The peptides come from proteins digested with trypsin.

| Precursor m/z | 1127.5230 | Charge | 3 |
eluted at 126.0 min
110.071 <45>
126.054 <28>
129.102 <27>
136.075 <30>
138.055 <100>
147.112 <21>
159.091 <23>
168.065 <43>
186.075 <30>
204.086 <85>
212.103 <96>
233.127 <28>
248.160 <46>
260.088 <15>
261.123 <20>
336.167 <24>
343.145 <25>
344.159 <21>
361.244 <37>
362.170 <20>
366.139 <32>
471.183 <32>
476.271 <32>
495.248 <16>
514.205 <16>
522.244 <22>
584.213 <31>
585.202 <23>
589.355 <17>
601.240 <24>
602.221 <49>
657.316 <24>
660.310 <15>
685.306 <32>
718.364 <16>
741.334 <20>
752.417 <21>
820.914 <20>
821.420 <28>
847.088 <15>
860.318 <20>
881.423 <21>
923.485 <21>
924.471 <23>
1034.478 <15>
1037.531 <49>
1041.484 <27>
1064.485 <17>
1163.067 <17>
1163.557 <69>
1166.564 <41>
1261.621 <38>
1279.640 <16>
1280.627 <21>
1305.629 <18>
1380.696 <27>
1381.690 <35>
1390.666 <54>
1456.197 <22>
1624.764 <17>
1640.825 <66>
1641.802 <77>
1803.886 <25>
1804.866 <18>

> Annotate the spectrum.
147.112 [y1 +K], 248.160 [y2 +T], 361.244 [y3 +I], 476.271 [y4 +D], 589.355 [y5 +L], 752.417 [y6 +Y], 923.485 [y8 +GN], 1037.531 [y9 +N], 1166.564 [y10 +E], 1279.640 [y11 +L], 1380.696 [y12 +T], 1640.825 [y14 +PY], 820.914 [y14++], 1803.886 [y15 +Y], 1163.067 [y19++], 260.088 [b3 +SGD], 471.183 [b5 +PN], 602.221 [b6 +M], 860.318 [b9 +GNS], 129.102 [y1-H2O], 1261.621 [y11-H2O], 584.213 [b6-H2O], 585.202 [b6-NH3], 336.167 [internal-PTH], 343.145 [internal-PNM], 344.159 [internal-PYT-H2O], 362.170 [internal-PYT], 514.205 [internal-PNMGN], 522.244 [internal-PTHW], 601.240 [internal-PNMGNS], 685.306 [internal-PTHWY], 718.364 [internal-PVPTHW], 110.071 [imm(H)], 136.075 [imm(Y)], 159.091 [imm(W)], 821.420 [y14++ iso1], 1381.690 [y12 iso1]

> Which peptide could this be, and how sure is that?
SGDPNMGNSPVPTHWYPYTLENGNYLDITK [secure, 99%]

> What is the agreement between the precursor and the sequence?
The computed m/z is 1127.5225; the error is therefore +0.5 ppm.

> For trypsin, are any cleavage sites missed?
There are none.